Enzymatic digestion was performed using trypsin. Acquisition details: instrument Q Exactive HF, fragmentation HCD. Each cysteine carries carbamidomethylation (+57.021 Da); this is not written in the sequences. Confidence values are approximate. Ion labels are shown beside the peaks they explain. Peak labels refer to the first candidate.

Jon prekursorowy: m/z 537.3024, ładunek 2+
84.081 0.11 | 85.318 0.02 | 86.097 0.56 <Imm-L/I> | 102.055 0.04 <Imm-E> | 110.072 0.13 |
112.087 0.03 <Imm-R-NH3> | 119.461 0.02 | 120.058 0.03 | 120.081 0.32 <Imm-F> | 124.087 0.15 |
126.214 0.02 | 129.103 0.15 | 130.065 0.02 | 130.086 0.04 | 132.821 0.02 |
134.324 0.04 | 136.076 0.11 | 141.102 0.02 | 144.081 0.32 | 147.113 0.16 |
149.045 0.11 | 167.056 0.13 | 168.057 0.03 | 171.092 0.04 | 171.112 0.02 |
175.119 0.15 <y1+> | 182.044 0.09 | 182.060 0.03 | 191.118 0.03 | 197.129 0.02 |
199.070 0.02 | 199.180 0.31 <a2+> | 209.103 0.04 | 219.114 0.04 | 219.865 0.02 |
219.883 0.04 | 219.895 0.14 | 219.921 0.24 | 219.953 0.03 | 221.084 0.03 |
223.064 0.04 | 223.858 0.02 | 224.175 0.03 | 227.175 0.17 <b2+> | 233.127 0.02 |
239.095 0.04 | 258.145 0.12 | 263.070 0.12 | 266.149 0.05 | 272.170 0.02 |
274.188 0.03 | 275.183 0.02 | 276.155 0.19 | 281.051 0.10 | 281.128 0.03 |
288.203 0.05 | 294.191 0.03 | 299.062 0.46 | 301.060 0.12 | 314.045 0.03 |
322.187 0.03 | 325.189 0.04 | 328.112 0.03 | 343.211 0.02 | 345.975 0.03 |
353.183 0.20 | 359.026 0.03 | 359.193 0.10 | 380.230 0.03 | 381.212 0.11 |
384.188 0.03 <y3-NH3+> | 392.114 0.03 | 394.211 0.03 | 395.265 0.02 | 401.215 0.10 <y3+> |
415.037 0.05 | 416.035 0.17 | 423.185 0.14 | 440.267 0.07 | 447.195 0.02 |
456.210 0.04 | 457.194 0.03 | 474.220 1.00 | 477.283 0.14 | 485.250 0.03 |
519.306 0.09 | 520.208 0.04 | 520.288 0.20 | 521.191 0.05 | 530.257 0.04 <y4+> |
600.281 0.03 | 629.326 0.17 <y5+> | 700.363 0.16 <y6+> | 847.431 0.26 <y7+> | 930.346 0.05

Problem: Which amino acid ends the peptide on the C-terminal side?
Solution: Arginine [R].

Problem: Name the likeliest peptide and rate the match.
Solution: LLFAVEPER
Match probability: 99%
Not ruled out: none found

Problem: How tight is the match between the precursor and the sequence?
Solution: Taking 537.3031 as the calculated m/z, the error equals -1.3 ppm.

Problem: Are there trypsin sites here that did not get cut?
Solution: None present.

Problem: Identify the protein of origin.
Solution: Cytosol aminopeptidase (S-Lap1, Q9VSM6), residues 107 to 115; it is shared, with other genes numbering 1.